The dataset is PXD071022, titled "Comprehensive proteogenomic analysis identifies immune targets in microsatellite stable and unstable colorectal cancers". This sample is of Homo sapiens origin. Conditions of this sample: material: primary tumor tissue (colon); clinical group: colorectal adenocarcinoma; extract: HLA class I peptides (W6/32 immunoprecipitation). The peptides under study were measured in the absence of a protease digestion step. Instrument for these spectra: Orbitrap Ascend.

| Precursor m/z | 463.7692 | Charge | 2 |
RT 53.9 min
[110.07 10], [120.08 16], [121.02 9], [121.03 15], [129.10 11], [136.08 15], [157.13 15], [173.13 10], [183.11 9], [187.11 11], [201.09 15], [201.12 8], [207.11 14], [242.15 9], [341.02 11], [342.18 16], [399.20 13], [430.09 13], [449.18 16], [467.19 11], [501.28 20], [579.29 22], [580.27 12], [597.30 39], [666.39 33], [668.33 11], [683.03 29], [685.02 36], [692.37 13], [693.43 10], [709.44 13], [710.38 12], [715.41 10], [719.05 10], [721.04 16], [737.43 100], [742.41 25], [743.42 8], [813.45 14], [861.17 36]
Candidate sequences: {"LASTLVHSV": "fairly confident"}
Mass error: +0.6 ppm
Share of listed intensity explained: 13%
Bond coverage: 3 of 8
Species: Homo sapiens
Explained peaks:
- immonium H, 110.07
- a2, 157.13
- y2-H2O, 187.11
- y3, 342.18
- y7, 742.41
- y8, 813.45